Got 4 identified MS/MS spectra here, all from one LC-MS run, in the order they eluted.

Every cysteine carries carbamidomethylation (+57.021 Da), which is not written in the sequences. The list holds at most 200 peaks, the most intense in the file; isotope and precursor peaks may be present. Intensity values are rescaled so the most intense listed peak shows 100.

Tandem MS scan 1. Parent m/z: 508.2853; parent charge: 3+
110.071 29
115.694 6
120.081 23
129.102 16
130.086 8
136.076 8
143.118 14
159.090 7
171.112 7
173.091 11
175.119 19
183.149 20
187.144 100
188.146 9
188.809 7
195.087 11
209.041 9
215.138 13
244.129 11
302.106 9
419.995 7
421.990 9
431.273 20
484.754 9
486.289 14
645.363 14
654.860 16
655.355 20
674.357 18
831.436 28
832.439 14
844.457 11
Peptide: TIGLIGHWVDQKR - 99%
Formula: C69H111N21O18 | Calculated monoisotopic mass: 1521.8416 Da | From protein: ATP citrate lyase, alpha subunit (aclA, A0A0K2G940)
Peak annotations: imm. H = 110.071, internal IG-CO = 143.118, imm. W = 159.090, internal IG = 171.112, y1+ = 175.119, a2+ = 187.144, a2+ M+1 = 188.146, internal GH = 195.087, b2+ = 215.138, y3+ = 431.273, y7++ = 484.754, y5+ = 645.363, y11++ = 654.860, y6+ = 831.436, y6+ M+1 = 832.439

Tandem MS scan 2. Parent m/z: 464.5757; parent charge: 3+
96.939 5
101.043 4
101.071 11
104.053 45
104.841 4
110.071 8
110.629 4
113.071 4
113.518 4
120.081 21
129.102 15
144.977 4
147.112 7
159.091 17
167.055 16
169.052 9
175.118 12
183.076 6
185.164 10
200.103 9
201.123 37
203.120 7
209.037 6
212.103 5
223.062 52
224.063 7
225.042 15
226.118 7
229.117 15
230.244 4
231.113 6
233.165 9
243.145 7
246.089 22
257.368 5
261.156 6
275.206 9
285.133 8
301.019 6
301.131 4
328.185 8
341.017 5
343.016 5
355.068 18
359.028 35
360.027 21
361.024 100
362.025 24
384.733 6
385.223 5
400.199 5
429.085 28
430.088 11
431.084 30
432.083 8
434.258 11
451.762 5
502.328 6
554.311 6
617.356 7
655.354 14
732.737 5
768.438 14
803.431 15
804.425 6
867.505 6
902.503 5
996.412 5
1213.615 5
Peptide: LGGMMVWDLNKK - 90%
Formula: C62H102N16O16S2 | Calculated monoisotopic mass: 1390.7101 Da
Peak annotations: imm. M = 104.053, y1-H2O+ = 129.102, y1+ = 147.112, imm. W = 159.091, y2+ = 275.206, y7++ = 451.762, y4+ = 502.328, y5+ = 617.356, y6+ = 803.431, y7+ = 902.503

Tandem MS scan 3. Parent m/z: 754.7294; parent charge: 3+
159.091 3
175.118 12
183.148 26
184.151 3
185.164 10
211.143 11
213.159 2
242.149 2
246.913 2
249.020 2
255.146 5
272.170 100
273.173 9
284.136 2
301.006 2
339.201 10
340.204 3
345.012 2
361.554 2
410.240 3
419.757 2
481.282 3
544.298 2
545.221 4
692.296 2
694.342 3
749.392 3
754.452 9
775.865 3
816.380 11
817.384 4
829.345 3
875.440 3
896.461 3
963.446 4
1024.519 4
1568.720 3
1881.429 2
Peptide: LVPIQAALQEVHFPSSGTDPR - 90%
Formula: C101H160N28O31 | Calculated monoisotopic mass: 2261.1804 Da | From protein: ATP-dependent DNA helicase RecG (recG, A0A0K2G9Y6)
Peak annotations: y1+ = 175.118, internal PI-CO = 183.148, internal PI-CO M+1 = 184.151, a2+ = 185.164, internal PI = 211.143, b2+ = 213.159, internal IQ = 242.149, y2-NH3+ = 255.146, y2+ = 272.170, y2+ M+1 = 273.173, internal PIQ = 339.201, internal PIQ M+1 = 340.204, internal PIQA = 410.240, internal PSSGTD = 545.221, y8+ = 816.380, y8+ M+1 = 817.384, y9+ = 963.446

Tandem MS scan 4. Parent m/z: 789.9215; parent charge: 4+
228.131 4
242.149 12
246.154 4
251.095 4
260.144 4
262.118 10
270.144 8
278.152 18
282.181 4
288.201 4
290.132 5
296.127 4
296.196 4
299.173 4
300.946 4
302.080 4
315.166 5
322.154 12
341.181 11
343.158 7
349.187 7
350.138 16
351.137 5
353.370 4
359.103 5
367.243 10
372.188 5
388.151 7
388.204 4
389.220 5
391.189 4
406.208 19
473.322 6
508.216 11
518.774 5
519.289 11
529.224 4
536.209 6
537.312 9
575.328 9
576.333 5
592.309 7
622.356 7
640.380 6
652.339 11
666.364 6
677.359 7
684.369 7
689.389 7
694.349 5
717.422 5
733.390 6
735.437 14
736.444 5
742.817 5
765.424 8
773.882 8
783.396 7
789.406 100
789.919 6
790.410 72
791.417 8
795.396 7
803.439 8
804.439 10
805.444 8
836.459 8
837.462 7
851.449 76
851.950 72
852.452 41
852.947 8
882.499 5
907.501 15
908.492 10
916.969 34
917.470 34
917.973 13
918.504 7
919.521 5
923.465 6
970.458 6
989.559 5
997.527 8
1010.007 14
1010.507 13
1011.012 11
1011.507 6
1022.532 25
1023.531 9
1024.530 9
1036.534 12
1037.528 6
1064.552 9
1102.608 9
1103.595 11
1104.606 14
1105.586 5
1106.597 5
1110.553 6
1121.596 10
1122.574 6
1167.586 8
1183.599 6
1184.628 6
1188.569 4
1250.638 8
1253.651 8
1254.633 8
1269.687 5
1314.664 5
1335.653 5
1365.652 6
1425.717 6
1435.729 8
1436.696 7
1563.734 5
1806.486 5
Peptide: TPAAPLALFNLGNSLLQANEVDAAIDAYKR - 90%
Formula: C141H226N38O44 | Calculated monoisotopic mass: 3155.6615 Da | From protein: Uncharacterized protein (NITMOv2_3779, A0A0K2GGT6)
Peak annotations: a3+ = 242.149, b3+ = 270.144, internal APL = 282.181, internal NSL = 315.166, b4+ = 341.181, internal NEV = 343.158, internal LGNS = 372.188, y4+ = 537.312, b7+ = 622.356, y5+ = 652.339, b8-H2O+ = 717.422, b8+ = 735.437, b8+ M+1 = 736.444, y6+ = 765.424, y14-NH3++ = 773.882, parent++++ = 789.919, y7+ = 836.459, y7+ M+1 = 837.462, b9+ = 882.499, y8+ = 907.501, y9+ = 1022.532, y9+ M+1 = 1023.531, y9+ M+2 = 1024.530, y10-H2O+ = 1103.595, y10-H2O+ M+1 = 1104.606, y10+ = 1121.596, y11+ = 1250.638, y13+ = 1435.729

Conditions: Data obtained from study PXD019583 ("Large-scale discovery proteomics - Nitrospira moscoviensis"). This sample is of Nitrospira moscoviensis origin. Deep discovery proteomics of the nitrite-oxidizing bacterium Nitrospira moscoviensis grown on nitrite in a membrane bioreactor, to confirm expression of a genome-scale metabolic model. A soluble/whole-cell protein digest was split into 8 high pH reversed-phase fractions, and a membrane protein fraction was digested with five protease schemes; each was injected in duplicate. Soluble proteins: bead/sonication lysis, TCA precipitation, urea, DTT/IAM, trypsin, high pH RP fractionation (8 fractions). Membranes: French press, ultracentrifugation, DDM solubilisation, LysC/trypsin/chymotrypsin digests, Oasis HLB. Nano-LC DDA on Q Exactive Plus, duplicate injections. Sample conditions: run type: fraction series; strain: M-1; genome: NZ_CP011801.1; material: cells; medium: NOB mineral salts medium with nitrite; setting: membrane bioreactor, steady state; extract: soluble protein fraction, high pH reversed-phase fractionated; fraction: high pH fraction 7. The digestion used trypsin.